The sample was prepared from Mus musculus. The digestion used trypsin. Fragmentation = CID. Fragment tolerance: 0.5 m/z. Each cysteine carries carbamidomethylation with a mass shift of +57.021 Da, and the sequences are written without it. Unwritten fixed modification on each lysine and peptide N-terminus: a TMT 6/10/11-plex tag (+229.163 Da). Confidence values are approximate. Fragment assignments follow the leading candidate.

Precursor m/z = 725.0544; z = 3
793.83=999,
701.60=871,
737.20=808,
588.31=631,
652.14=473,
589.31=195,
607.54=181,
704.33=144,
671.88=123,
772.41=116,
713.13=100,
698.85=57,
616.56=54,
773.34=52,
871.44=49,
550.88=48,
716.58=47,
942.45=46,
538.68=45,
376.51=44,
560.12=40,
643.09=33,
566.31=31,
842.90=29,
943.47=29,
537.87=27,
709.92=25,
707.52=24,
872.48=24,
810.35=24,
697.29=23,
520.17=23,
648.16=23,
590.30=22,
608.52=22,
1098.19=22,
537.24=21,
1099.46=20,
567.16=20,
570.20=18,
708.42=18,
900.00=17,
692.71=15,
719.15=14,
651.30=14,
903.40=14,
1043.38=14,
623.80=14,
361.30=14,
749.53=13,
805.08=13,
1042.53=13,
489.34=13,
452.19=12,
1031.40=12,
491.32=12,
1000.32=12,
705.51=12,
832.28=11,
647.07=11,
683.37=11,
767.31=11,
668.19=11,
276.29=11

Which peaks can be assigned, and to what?
* 588.31 = y5+
* 772.41 = y7+
* 871.44 = y8+
* 942.45 = y9+
* 652.14 = b11++
* 701.60 = b12++
* 737.20 = b13++
* 793.83 = b14++
* 550.88 = b9-H2O++
* 607.54 = b10-H2O++
* 589.31 = y5+ iso1
* 773.34 = y7+ iso1
* 872.48 = y8+ iso1
* 943.47 = y9+ iso1

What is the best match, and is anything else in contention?
MPSESAAQSLAVALPSQTR (99%)